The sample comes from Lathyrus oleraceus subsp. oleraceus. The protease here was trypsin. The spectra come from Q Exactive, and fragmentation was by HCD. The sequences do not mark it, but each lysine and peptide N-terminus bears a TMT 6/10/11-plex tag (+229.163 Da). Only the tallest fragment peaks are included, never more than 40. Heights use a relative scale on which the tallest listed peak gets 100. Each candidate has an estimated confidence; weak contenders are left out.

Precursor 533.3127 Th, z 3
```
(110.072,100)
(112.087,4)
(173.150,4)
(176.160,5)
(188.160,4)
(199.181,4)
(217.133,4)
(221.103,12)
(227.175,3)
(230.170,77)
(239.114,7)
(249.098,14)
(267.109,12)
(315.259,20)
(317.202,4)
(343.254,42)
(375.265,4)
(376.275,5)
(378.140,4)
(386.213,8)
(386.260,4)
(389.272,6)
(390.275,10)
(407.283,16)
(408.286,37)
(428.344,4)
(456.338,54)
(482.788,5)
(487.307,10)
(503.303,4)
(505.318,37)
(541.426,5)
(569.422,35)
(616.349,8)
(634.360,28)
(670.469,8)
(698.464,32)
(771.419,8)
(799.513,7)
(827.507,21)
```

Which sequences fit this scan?
ILLEEHEKE
Confidence in the match: 0.99

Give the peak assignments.
110.072 imm(H)
230.170 tag ion
456.338 b2
343.254 b1
505.318 y2
569.422 b3
698.464 b4
634.360 y3
827.507 b5
315.259 a1
249.098 EH-H2O internal
267.109 EH internal
487.307 y2-H2O
386.213 y4++
771.419 y4
616.349 y3-H2O
670.469 a4
799.513 a5
239.114 EH-CO internal
541.426 a3
482.788 b6++
428.344 a2
199.181 LL-CO internal
227.175 LL internal